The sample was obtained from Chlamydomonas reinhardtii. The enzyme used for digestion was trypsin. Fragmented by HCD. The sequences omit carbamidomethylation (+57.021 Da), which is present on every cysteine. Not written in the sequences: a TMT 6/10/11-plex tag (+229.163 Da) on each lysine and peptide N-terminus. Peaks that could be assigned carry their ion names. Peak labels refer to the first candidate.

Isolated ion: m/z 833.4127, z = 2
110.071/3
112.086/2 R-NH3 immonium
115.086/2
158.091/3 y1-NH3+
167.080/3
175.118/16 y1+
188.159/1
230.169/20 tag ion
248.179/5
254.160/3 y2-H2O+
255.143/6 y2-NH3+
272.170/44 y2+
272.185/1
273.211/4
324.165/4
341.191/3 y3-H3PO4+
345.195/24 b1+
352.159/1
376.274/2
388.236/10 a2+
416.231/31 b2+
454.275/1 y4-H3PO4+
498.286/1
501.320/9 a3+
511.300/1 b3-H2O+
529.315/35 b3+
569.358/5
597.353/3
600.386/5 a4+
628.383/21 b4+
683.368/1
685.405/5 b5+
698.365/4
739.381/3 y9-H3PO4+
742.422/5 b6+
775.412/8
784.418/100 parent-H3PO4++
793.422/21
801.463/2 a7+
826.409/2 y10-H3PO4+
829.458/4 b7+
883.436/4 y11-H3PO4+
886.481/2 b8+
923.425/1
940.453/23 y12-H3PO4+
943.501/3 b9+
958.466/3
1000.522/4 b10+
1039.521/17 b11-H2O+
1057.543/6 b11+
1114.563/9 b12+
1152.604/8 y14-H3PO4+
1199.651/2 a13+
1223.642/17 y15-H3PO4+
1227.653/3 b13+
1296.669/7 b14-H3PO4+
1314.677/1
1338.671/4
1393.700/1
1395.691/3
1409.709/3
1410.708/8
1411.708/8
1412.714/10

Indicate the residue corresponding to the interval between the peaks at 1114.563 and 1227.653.
It works out to 113.090, which fits leucine or isoleucine (L/I) (residue mass 113.084).

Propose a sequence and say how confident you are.
1. DALVGGSGGGGGLS(+79.97)PR	very high, 99%

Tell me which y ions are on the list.
y1 and y2.